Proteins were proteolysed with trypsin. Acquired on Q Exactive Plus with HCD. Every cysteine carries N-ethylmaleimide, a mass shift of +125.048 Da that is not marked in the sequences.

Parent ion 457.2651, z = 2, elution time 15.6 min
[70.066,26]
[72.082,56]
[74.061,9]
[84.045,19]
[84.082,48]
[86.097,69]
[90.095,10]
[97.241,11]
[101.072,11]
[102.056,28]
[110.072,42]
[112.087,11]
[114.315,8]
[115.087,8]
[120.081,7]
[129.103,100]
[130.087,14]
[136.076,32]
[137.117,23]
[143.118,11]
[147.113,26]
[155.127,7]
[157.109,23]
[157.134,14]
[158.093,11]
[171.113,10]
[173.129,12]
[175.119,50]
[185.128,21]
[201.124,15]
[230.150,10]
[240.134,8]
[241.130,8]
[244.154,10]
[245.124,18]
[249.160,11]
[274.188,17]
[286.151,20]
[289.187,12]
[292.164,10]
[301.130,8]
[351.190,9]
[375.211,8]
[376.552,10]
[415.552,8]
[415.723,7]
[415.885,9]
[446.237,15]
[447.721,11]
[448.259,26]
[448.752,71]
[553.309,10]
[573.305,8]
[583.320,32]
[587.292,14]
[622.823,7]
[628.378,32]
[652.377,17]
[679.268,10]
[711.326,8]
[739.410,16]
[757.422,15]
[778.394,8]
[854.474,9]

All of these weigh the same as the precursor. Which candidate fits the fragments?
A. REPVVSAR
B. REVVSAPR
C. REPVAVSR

C
The counts of b and y ions that match are 5 for A, 5 for B and 7 for C.

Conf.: almost certain, 99%
Peak annotations: 448.752 = prec-NH3 2+ | 72.082 = immonium V | 175.119 = y(1) | 628.378 = y(6) | 102.056 = immonium E | 70.066 = immonium P | 448.259 = prec-H2O 2+ | 157.109 = y(1)-H2O | 286.151 = b(2) | 84.045 = immonium E-H2O | 245.124 = y(2)-NH3 | 652.377 = b(6) | 739.410 = b(7) | 757.422 = y(7) | 158.093 = y(1)-NH3 | 112.087 = immonium R-NH3 | 553.309 = b(5)